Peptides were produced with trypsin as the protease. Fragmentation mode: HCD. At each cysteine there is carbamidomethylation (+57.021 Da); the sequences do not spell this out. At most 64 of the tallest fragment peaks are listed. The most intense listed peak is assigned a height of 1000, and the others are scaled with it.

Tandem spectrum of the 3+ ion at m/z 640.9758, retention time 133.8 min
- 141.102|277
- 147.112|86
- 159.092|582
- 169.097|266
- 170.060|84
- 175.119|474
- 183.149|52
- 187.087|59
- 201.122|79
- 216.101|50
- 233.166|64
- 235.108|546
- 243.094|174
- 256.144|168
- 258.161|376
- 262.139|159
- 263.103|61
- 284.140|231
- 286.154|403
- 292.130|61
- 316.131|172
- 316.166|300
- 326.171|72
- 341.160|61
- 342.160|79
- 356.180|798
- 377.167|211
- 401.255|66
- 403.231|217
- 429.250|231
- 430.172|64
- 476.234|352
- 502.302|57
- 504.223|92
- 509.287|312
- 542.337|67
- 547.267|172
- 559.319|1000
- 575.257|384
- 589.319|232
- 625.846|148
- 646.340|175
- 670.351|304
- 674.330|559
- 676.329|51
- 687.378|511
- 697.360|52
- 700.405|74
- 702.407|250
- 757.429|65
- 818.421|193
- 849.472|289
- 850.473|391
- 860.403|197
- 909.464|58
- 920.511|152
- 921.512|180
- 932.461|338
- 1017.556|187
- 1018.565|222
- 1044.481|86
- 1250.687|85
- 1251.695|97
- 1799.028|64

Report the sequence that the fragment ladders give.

The precursor, m/z 640.9758 with charge state 3+, has neutral mass 1919.906 Da.

y-ion ladder, read starting at the C-terminus, from H2O plus a proton (19.018):
y1 175.119: +156.101 = R
y3 403.231: +228.112 = a gap, perhaps D + L/I, or E + V, or M + P
y4 502.302: +99.071 = V
y5 559.319: +57.017 = G
y6 687.378: +128.059 = Q
y7 818.421: +131.043 = M
y8 932.461: +114.040 = N
Taking the last y ion from MH+ leaves 988.45 = a stretch that the mass alone does not identify

b ladder from the N-terminus, baseline proton = 1.007:
b2 284.140: +283.133 = a gap, perhaps P + W
b3 341.160: +57.020 = G
b4 504.223: +163.063 = Y
b5 575.257: +71.034 = A
b6 674.330: +99.073 = V
b7 860.403: +186.073 = W

Between the cleavages of b 860.403 and y 932.461, by the precursor mass: 129.06 = E

From these steps alone: <gap 283.133>GYAVWENMQGV<gap 228.112>R.

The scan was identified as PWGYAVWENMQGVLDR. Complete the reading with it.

283.133 Da is PW, whose residues add up to 283.132.
228.112 Da is LD, whose residues add up to 228.111.
Peptide mass: 1919.899 Da (calculated).

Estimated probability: 99%
Peak annotations: 159.092 (imm(W)) | 175.119 (y1) | 256.144 (a2) | 284.140 (b2) | 292.130 (int GYA) | 341.160 (b3) | 403.231 (y3) | 430.172 (int WEN) | 502.302 (y4) | 504.223 (b4) | 547.267 (a5) | 559.319 (y5) | 575.257 (b5) | 670.351 (y6-NH3) | 674.330 (b6) | 687.378 (y6) | 818.421 (y7) | 860.403 (b7) | 932.461 (y8) | 1044.481 (y9-NH3)